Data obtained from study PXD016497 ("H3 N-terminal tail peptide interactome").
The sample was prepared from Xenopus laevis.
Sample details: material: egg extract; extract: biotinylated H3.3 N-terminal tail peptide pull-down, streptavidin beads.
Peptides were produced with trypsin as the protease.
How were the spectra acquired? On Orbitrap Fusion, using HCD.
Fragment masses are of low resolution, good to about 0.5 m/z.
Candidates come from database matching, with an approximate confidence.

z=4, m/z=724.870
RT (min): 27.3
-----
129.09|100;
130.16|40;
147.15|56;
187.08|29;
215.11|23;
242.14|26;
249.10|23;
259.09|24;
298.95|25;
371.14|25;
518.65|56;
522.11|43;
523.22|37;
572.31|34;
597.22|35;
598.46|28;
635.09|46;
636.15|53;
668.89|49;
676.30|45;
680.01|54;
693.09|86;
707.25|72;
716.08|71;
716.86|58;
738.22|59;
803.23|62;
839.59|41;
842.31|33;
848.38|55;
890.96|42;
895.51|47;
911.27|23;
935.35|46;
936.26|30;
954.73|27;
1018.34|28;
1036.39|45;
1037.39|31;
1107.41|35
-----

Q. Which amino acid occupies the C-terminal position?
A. Lysine, i.e. K.

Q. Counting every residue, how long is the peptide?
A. A total of 27 residues.

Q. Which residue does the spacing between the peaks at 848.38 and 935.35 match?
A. Gap: 86.97 | Match: serine (S) | Residue mass: 87.03

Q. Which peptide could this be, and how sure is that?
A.
- LTLGHIPKQETGTVEGQATSGEEEEKK [99%]

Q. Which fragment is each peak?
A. {"129.09": "y(1)-H2O", "803.23": "b(15)++", "738.22": "b(14)++", "518.65": "y(9)++", "147.15": "y(1)", "848.38": "y(7)", "680.01": "b(13)-H2O++ or y(19)+++", "895.51": "b(17)++", "935.35": "y(8)", "1036.39": "y(9)", "522.11": "b(5)", "839.59": "y(16)++", "1107.41": "y(10)", "1037.39": "y(9) M+1", "936.26": "y(8) M+1", "187.08": "a(2)", "1018.34": "y(9)-H2O", "954.73": "y(18)++", "215.11": "b(2)"}

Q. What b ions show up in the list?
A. b2, b5, b14, b15 and b17.

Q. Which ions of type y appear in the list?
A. y1, y7, y8, y9, y10, y16 and y18.

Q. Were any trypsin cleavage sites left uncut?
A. 2 (after K8 and K26).